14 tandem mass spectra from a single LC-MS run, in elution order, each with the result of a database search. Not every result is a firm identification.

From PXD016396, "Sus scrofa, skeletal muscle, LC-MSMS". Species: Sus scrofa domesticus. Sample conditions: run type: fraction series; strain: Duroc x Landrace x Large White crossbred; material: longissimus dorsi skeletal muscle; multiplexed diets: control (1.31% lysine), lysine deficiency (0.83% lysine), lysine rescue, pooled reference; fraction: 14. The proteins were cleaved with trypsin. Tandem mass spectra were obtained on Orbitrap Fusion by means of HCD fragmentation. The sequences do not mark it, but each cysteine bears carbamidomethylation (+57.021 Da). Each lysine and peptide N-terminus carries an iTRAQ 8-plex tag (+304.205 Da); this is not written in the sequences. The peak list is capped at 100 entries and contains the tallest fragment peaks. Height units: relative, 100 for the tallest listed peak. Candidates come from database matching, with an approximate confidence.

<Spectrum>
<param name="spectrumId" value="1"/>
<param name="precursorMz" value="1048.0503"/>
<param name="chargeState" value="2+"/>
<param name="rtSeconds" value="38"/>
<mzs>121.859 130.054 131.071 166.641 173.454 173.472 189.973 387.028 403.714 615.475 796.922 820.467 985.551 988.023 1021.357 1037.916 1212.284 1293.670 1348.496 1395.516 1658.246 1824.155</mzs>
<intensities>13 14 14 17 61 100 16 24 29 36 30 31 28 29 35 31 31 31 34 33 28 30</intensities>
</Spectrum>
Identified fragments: no ion series assigned
Suggested sequence: unidentified
Precursor neutral mass: 2094.086 Da

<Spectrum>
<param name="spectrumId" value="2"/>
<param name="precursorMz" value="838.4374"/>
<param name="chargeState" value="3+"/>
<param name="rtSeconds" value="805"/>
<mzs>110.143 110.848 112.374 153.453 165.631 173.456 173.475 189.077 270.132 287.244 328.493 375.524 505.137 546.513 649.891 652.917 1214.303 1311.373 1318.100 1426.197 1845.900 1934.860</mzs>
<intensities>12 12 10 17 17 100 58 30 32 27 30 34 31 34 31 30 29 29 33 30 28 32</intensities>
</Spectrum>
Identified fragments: no ion series assigned
Suggested sequence: unassigned
Precursor neutral mass: 2512.290 Da

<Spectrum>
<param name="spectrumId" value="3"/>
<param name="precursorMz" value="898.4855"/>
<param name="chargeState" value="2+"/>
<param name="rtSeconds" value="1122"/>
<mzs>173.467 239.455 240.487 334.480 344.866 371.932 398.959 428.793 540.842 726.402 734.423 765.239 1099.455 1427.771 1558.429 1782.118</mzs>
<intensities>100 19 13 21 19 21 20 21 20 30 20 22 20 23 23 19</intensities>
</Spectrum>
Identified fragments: no ion series assigned
Suggested sequence: unassigned
Precursor neutral mass: 1794.956 Da

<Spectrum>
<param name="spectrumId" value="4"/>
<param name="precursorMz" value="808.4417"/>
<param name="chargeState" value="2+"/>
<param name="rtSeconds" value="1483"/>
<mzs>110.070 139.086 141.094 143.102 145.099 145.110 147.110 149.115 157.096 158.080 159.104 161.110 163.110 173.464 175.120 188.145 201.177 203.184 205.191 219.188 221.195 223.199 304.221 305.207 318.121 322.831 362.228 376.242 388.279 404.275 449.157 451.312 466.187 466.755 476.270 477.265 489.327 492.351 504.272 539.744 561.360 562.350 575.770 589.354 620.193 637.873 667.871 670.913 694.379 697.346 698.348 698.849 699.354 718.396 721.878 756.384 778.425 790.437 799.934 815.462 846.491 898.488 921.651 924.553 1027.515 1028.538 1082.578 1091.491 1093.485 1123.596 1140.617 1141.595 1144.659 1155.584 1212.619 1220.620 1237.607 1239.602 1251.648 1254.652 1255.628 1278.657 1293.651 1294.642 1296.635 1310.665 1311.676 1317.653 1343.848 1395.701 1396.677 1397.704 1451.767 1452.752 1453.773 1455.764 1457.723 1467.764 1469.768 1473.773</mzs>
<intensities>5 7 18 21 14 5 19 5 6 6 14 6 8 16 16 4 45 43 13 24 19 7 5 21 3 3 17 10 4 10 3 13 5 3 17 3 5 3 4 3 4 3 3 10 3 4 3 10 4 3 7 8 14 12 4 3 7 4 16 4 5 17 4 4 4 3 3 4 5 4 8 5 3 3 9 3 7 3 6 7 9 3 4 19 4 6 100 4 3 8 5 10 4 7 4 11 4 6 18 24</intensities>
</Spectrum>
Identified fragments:
175.120,y1
318.121,y2-NH3
362.228,b1
449.157,y3-NH3
466.187,y3
476.270,b2
561.360,a3
589.354,b3
718.396,b4
799.934,precursor-NH3++
898.488,y4
1027.515,y5
1123.596,y6-NH3
1140.617,y6
1237.607,y7-NH3
1254.652,y7
Suggested sequence: GNLEKMCR
P(correct): 0.90
PTMs: only the fixed ones
Calculated mass: 1614.8795 Da
Precursor error: -6.6 ppm
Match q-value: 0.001
Precursor neutral mass: 1614.869 Da

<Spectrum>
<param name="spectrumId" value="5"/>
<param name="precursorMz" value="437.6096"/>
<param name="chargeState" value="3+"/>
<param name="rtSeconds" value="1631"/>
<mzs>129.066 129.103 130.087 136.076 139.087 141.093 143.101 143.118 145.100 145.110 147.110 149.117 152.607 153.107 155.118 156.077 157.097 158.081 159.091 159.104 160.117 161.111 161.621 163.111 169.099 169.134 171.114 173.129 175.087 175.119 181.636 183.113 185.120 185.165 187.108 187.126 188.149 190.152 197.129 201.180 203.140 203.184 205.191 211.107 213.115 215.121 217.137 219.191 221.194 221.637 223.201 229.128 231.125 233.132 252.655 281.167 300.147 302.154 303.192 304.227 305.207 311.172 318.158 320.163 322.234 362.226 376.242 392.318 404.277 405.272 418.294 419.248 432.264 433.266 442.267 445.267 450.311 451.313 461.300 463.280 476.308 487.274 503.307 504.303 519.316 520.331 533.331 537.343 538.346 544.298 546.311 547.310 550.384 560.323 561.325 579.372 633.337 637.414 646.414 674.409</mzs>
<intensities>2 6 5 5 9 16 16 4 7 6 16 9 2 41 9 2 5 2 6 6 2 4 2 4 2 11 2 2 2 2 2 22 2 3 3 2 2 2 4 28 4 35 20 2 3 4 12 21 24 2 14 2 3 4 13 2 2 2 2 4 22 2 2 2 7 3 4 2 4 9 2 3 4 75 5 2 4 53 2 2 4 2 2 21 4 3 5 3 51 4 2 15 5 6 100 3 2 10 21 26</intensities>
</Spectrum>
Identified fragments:
405.272,a1
433.266,b1
451.313,y1
476.308,a2
487.274,b2-NH3
504.303,b2
520.331,y2-H2O
533.331,a3
538.346,y2
544.298,b3-NH3
561.325,b3
637.414,y3
646.414,a4
674.409,b4
Suggested sequence: QAGLVSK
P(correct): 0.90
PTMs: only the fixed ones
Calculated mass: 1309.8179 Da
Precursor error: -8.3 ppm
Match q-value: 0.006
Precursor neutral mass: 1309.807 Da

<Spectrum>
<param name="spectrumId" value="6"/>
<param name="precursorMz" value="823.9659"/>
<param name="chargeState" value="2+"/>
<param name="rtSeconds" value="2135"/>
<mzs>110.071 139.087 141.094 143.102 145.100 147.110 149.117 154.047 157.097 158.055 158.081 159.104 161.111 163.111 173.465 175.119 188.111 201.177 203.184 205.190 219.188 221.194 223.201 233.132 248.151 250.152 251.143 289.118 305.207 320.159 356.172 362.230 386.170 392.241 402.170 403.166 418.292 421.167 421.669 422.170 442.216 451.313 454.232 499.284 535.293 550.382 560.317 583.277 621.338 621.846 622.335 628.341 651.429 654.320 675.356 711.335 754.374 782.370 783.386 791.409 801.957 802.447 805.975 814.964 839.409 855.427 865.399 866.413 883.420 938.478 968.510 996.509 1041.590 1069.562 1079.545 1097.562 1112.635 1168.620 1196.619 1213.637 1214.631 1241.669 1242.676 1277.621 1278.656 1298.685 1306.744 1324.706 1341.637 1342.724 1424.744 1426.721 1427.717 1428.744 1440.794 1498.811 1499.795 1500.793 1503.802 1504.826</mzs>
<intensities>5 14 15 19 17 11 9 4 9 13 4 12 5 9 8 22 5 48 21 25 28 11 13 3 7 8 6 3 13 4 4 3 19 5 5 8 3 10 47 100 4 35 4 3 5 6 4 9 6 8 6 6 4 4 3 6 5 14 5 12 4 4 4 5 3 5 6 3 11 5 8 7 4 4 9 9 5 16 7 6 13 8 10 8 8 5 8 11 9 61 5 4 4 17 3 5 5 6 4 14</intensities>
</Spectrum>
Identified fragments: no ion series assigned
Suggested sequence: unknown
Precursor neutral mass: 1645.917 Da

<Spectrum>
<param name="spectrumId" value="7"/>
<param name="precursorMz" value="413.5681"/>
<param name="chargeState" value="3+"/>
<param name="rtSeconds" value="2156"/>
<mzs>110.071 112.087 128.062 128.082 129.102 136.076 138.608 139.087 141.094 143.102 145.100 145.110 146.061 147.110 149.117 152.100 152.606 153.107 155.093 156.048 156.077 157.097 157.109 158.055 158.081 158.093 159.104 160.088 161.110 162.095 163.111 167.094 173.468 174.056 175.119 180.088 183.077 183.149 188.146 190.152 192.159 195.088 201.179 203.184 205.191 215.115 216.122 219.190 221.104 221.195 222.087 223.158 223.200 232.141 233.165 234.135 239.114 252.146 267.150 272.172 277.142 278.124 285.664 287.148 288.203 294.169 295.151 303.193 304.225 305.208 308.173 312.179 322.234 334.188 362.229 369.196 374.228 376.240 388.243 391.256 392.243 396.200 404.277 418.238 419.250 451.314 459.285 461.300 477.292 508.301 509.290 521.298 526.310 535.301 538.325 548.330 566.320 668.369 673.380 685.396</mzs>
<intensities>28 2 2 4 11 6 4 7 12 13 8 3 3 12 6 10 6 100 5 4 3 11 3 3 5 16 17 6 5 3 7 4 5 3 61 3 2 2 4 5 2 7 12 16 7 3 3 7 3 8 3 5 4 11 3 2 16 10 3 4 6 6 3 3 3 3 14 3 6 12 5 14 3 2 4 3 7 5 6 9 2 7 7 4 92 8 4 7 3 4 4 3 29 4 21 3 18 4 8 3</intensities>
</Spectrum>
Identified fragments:
110.071,imm. H
112.087,imm. R-NH3
157.109,y1-H2O
158.093,y1-NH3
175.119,y1
294.169,y2-H2O
295.151,y2-NH3
312.179,y2
396.200,y3-NH3
508.301,y4-H2O
526.310,y4
538.325,a2
566.320,b2
673.380,y5
685.396,a3
Suggested sequence: NFFLTHR
P(correct): 0.80
Alternative assignments: something unlisted (0.20)
Precursor neutral mass: 1237.682 Da

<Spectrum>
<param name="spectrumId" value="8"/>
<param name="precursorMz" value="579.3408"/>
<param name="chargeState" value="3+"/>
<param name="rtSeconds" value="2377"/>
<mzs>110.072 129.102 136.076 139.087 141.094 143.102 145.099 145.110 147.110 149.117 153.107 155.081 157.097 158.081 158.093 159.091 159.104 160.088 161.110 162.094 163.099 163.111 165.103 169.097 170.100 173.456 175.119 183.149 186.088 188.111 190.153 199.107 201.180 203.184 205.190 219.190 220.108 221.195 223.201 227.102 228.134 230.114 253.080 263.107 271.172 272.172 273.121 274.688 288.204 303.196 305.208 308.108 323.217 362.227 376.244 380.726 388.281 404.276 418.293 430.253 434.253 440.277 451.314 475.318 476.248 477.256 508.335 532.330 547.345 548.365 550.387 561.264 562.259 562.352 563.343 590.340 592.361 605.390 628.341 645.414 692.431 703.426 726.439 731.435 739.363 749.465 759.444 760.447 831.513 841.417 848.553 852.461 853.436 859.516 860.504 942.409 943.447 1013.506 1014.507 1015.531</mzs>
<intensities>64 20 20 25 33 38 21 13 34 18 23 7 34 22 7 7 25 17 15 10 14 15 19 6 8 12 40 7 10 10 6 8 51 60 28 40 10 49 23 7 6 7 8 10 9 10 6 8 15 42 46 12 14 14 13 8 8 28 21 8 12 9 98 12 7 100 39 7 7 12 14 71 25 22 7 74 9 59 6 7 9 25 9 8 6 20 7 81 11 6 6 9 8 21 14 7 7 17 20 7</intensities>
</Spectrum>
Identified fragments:
303.196,y3++
305.208,whole tag
362.227,b1
430.253,y6-H2O++
451.314,y1
477.256,b2
508.335,y2
562.352,a3
590.340,b3
605.390,y3
692.431,y4
703.426,b4
731.435,y5-H2O
760.447,b5
831.513,a6
859.516,b6
Suggested sequence: GDIIGVQGSPGK
P(correct): 0.99
PTMs: only the fixed ones
Calculated mass: 1735.0090 Da
Precursor error: -4.8 ppm
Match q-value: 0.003
Precursor neutral mass: 1735.001 Da

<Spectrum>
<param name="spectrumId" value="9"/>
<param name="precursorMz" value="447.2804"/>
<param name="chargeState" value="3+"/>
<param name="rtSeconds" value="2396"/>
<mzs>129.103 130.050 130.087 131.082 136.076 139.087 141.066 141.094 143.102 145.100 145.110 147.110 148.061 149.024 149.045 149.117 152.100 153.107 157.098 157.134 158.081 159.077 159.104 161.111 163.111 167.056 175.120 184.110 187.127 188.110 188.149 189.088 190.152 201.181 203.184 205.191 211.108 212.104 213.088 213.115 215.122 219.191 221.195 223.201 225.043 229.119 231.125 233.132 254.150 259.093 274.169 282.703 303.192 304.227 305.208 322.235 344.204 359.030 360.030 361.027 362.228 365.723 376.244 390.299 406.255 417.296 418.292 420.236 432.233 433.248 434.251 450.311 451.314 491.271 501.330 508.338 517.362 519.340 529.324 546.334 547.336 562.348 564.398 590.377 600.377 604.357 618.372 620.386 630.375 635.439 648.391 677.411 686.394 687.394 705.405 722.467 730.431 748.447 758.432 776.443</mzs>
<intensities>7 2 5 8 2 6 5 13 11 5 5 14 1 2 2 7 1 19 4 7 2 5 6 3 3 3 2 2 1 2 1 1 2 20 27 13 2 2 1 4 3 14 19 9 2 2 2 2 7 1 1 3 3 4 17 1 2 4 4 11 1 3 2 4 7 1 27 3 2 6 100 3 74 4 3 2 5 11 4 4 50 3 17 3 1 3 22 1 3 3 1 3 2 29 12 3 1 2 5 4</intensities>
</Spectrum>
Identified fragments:
131.082,int AS-CO
141.066,int AS-H2O
159.077,int AS
282.703,y2++
406.255,a1
434.251,b1
451.314,y1
519.340,a2
529.324,b2-H2O
547.336,b2
564.398,y2
590.377,a3
618.372,b3
635.439,y3
677.411,a4
687.394,b4-H2O
705.405,b4
722.467,y4
748.447,a5
758.432,b5-H2O
776.443,b5
Suggested sequence: ELASALK
P(correct): 0.85
Alternative assignments: something unlisted (0.15)
PTMs: only the fixed ones
Calculated mass: 1338.8332 Da
Precursor error: -10.3 ppm
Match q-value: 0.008
Precursor neutral mass: 1338.819 Da

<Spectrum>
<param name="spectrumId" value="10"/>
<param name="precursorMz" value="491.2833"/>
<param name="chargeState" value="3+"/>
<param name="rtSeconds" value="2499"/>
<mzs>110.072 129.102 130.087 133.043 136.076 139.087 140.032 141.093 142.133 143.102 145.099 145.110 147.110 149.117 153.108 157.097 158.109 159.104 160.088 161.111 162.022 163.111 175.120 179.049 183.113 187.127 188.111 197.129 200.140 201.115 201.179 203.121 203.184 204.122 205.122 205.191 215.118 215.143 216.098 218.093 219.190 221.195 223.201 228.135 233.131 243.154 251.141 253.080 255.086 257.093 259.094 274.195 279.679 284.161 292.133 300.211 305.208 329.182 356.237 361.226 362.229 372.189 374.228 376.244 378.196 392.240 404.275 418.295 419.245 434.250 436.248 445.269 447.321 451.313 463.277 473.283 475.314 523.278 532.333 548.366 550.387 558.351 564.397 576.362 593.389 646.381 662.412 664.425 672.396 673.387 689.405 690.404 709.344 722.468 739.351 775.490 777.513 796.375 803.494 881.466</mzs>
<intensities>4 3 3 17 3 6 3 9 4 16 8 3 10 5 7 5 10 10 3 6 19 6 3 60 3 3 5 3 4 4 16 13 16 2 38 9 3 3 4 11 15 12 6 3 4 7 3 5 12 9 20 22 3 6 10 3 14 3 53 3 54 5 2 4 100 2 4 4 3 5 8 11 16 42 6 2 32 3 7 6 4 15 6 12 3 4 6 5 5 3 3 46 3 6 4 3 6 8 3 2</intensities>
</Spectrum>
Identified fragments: no ion series assigned
Suggested sequence: not identified
Precursor neutral mass: 1470.828 Da

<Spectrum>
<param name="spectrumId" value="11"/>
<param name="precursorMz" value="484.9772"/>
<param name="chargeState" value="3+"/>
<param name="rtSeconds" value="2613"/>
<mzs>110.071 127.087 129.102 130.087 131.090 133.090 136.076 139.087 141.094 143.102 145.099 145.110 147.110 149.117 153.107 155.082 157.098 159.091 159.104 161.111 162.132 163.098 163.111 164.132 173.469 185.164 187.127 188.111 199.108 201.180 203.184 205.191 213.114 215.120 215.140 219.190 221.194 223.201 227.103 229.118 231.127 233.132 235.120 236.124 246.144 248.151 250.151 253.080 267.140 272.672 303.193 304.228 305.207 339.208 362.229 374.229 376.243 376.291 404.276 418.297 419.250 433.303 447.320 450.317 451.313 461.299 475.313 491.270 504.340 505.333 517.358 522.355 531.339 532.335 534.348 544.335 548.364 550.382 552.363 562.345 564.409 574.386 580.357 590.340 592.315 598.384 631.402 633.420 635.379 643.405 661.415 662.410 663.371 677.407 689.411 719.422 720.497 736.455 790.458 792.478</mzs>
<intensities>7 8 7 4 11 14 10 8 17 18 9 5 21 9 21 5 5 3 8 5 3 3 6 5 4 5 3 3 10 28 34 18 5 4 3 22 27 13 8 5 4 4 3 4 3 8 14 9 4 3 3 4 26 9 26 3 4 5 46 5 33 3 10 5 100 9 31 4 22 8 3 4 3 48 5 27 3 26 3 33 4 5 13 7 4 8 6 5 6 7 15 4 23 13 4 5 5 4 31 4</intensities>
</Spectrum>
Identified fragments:
305.207,whole tag
404.276,b1
433.303,y1-H2O
447.320,a2
451.313,y1
475.313,b2
534.348,a3
544.335,b3-H2O
550.382,y2
562.345,b3
633.420,a4
643.405,b4-H2O
661.415,b4
790.458,b5
Suggested sequence: VASVEIVK
P(correct): 0.95
PTMs: only the fixed ones
Calculated mass: 1451.9173 Da
Precursor error: -5.2 ppm
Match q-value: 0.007
Precursor neutral mass: 1451.910 Da

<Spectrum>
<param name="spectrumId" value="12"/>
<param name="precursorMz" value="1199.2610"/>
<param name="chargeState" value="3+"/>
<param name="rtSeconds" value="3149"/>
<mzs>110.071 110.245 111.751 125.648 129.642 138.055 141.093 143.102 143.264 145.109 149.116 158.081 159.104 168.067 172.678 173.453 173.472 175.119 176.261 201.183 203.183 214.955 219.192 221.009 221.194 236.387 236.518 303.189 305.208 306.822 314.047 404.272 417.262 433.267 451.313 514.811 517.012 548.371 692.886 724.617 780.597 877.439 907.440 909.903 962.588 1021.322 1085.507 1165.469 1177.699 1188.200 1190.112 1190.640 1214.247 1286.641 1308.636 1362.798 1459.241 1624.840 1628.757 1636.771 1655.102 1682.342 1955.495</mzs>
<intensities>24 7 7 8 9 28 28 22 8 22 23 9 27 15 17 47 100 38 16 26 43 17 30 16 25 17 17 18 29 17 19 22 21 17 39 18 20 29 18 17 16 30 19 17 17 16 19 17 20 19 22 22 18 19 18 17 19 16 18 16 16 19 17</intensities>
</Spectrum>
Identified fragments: no ion series assigned
Suggested sequence: unassigned
Precursor neutral mass: 3594.761 Da

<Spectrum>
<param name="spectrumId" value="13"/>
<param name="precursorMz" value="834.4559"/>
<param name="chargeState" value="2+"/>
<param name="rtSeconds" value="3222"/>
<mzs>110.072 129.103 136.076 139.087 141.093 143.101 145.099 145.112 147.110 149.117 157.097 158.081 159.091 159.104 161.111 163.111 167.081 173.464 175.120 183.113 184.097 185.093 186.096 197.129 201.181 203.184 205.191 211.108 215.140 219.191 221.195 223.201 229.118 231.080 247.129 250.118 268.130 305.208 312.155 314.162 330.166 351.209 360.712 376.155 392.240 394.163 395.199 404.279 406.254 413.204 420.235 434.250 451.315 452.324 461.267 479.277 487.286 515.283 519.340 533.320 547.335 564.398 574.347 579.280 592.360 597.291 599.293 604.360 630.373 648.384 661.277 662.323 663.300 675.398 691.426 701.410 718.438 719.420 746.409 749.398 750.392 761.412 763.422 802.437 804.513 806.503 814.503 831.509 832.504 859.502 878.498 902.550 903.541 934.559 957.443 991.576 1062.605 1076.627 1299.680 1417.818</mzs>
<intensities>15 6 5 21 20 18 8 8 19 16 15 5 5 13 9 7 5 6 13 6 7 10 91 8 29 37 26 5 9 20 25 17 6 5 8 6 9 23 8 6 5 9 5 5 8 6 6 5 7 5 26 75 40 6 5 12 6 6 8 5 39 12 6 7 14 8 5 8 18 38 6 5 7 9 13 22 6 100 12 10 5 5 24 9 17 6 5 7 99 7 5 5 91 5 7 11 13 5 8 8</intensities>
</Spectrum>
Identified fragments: no ion series assigned
Suggested sequence: no reliable match
Precursor neutral mass: 1666.897 Da

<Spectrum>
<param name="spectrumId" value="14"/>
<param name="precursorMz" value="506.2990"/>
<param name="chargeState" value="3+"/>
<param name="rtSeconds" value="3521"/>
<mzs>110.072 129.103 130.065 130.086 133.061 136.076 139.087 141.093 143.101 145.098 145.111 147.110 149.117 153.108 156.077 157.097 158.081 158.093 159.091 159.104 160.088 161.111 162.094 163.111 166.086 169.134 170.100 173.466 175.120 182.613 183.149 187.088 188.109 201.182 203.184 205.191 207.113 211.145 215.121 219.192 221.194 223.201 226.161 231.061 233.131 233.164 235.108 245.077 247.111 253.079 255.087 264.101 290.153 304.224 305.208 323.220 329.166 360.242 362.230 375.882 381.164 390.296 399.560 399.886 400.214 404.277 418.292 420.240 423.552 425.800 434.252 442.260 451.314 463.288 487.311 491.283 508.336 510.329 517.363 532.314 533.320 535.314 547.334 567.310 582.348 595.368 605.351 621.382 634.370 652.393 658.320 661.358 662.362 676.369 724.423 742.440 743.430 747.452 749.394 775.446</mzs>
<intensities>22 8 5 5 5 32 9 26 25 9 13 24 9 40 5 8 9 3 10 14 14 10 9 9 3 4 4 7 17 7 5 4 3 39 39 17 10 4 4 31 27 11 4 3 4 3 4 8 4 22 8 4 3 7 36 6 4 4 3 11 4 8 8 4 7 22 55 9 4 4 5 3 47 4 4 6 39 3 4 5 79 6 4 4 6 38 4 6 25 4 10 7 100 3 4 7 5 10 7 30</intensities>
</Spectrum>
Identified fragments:
226.161,y1++
305.208,whole tag
390.296,a1
418.292,b1
451.314,y1
508.336,y2
533.320,b2
595.368,y3
634.370,a3
662.362,b3
724.423,y4-H2O
742.440,y4
747.452,a4
775.446,b4
Suggested sequence: IDELFSGK
P(correct): 0.95
PTMs: only the fixed ones
Calculated mass: 1515.8758 Da
Precursor error: -0.4 ppm
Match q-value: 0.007
Precursor neutral mass: 1515.875 Da